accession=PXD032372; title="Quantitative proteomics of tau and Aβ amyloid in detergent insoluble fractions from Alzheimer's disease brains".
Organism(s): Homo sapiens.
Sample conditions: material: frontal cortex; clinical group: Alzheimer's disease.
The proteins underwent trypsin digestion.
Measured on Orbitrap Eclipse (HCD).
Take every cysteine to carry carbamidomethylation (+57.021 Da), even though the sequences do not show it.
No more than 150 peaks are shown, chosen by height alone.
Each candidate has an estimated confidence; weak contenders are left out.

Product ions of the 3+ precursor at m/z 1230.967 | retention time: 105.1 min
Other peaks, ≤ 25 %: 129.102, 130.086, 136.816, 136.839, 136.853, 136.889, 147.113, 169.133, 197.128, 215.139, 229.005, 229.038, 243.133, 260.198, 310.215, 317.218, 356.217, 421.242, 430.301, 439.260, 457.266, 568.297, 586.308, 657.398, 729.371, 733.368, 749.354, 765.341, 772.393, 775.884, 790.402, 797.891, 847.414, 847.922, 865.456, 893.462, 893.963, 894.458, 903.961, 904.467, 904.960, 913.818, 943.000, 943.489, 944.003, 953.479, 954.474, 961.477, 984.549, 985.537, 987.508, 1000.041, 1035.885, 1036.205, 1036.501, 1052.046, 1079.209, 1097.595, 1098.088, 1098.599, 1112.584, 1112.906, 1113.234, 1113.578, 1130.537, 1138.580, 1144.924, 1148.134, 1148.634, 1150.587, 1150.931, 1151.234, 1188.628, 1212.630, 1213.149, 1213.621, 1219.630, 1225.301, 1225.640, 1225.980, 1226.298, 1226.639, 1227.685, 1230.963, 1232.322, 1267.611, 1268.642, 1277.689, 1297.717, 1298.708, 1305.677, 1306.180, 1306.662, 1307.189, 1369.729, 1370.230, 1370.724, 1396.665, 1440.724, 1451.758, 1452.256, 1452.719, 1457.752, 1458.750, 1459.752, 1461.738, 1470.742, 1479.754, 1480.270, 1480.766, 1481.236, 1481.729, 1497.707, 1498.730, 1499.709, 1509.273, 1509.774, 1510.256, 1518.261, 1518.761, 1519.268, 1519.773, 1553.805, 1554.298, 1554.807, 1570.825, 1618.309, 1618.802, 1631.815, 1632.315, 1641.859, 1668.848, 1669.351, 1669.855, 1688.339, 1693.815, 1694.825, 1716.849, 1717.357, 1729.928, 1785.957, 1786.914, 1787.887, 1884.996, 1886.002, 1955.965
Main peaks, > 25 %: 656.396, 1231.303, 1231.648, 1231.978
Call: ELLTEFGYKGEETPVIVGSALCALEGRDPELGLK - very high
Bonds covered: 26 of 33 | From protein: Elongation factor Tu, mitochondrial (TUFM, P49411) | Protein positions: 204-237 | Neutral mass: 3689.879 Da
Peaks accounted for: 129.102 y1-H2O, 130.086 y1-NH3, 147.113 y1, 169.133 internal-PV-CO, 197.128 internal-PV, 215.139 a2, 243.133 b2, 260.198 y2, 317.218 y3, 356.217 b3, 430.301 y4, 439.260 b4-H2O, 457.266 b4, 568.297 b5-H2O, 586.308 b5, 656.396 y6, 657.398 y6 isotope, 729.371 y13^2, 733.368 b6, 749.354 b13^2, 772.393 b7-H2O, 790.402 b7, 797.891 b14^2, 847.414 b15^2, 847.922 b15^2 isotope, 893.462 y17^2, 893.963 y17^2 isotope, 894.458 y17^2 2nd isotope, 903.961 b16^2, 904.467 b16^2 isotope, 943.000 y18^2, 953.479 b8, 954.474 b8 isotope, 984.549 y9, 1052.046 b20-H2O^2, 1097.595 y21^2, 1098.088 y21^2 isotope, 1098.599 y21^2 2nd isotope, 1138.580 b10, 1148.134 y22^2, 1148.634 y22^2 isotope, 1212.630 y23^2, 1225.301 p-NH3^3, 1225.640 p-NH3^3 isotope, 1225.980 p-NH3^3 2nd isotope, 1230.963 p^3, 1267.611 b11, 1268.642 y24-NH3^2, 1297.717 y12, 1305.677 y25^2, 1306.180 y25^2 isotope, 1369.729 y26^2, 1370.230 y26^2 isotope, 1370.724 y26^2 2nd isotope, 1396.665 b12, 1440.724 y13-NH3, 1451.758 b27-H2O^2, 1452.256 b27-H2O^2 isotope, 1457.752 y13, 1458.750 y13 isotope, 1459.752 y13 2nd isotope, 1470.742 y28-H2O^2, 1479.754 y28^2, 1497.707 b13, 1509.273 b28-H2O^2, 1509.774 b28-H2O^2 isotope, 1518.261 b28^2, 1518.761 b28^2 isotope, 1519.268 b28^2 2nd isotope, 1519.773 b28^2 3rd isotope, 1553.805 y14-NH3, 1554.807 y14-NH3 isotope, 1570.825 y14, 1641.859 y15, 1693.815 b15, 1694.825 b15 isotope, 1884.996 y18, 1886.002 y18 isotope